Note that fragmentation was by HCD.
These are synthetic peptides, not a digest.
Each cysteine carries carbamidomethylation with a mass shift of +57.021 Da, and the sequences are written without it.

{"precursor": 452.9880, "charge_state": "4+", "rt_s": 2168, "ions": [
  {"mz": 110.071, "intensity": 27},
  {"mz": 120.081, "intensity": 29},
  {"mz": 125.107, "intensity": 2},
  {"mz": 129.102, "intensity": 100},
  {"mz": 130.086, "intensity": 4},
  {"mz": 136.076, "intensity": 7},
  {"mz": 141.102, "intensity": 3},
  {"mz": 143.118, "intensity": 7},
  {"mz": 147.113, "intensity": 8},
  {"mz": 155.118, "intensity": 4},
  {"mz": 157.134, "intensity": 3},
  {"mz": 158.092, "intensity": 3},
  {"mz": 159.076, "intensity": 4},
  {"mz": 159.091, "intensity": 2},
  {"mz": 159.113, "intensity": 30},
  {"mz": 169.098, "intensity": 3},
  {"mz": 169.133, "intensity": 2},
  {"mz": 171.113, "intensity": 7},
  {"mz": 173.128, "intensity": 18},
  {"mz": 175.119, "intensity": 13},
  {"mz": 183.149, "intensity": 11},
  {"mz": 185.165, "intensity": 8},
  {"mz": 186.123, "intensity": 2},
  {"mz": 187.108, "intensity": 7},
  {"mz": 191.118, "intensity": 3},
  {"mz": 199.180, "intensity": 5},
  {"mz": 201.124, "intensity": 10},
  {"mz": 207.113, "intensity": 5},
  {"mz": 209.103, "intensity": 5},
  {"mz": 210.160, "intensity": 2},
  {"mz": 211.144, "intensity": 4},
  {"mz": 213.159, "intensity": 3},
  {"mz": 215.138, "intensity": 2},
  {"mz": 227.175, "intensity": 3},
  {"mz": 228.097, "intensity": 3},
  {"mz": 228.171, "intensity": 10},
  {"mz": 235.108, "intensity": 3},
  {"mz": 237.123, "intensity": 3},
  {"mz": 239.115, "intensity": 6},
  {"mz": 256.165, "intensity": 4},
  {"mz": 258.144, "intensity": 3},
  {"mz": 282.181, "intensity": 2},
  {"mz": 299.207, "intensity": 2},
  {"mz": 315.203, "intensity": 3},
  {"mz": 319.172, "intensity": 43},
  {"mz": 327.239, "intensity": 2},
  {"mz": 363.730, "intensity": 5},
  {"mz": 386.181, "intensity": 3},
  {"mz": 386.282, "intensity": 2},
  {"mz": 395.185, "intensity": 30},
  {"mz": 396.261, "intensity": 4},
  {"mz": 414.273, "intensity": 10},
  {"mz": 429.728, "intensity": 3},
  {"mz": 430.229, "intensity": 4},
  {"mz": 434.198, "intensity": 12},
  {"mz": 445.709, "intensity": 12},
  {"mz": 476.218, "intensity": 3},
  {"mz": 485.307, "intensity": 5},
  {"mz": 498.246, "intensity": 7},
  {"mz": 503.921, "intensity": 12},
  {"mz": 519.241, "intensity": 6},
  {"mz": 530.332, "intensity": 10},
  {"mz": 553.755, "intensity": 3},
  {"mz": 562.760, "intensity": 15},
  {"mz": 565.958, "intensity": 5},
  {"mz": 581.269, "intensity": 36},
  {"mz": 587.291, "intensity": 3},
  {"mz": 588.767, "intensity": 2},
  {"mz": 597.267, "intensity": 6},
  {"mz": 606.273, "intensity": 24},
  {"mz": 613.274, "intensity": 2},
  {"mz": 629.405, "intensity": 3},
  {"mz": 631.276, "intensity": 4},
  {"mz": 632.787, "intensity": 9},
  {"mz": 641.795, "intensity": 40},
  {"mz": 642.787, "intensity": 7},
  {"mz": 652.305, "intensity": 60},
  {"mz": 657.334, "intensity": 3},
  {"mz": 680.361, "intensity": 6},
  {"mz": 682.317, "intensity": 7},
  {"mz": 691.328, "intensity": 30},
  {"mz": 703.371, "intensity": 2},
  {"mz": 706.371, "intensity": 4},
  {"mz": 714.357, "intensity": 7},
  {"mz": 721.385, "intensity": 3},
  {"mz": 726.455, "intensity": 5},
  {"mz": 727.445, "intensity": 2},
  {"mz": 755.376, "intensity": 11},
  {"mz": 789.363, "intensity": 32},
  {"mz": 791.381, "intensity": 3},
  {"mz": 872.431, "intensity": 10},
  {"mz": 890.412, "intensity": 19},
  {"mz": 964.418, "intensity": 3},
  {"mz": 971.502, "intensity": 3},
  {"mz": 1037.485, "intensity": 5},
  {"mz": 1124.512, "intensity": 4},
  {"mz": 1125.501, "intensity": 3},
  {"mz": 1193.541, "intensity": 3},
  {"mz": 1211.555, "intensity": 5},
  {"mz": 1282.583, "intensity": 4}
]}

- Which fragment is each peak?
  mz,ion
110.071,immonium H
120.081,immonium F
143.118,internal VA-CO
158.092,y1-NH3
159.076,internal AS
159.113,internal SV-CO
169.098,internal SV-H2O
171.113,internal VA
173.128,a2
175.119,y1
187.108,internal SV
201.124,b2
207.113,internal SF-CO
209.103,internal HA
228.171,internal VK
235.108,internal SF
239.115,internal TH
258.144,internal VAS
282.181,b3-H2O
299.207,internal KVA
315.203,internal SVK
319.172,y3
327.239,internal VKV
386.181,y7-H2O(2+)
395.185,y7(2+)
414.273,internal SVKV
434.198,y4
445.709,y8(2+)
503.921,y14(3+)
519.241,y9(2+)
553.755,y10-H2O(2+)
562.760,y10(2+)
565.958,y16(3+)
581.269,y5
597.267,y11-H2O(2+)
606.273,y11(2+)
632.787,y12-H2O(2+)
641.795,y12(2+)
652.305,y6
682.317,y13-H2O(2+)
691.328,y13(2+)
755.376,y14(2+)
789.363,y7
890.412,y8
1037.485,y9
1124.512,y10
1193.541,y11-H2O
1211.555,y11
1282.583,y12

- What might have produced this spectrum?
  LSVKVASSFTHAFDGSR, probability 99%

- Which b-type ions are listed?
  b2.

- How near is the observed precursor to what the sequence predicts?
  The calculated m/z is 452.9877, so the error is +0.7 ppm.

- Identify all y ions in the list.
  y1, y3, y4, y5, y6, y7, y8, y9, y10, y11, y12, y13, y14 and y16.

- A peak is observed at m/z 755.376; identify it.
  The ion observed at m/z 755.376 is y14(2+). It represents the last 14 residues (KVASSFTHAFDGSR), charge 2+.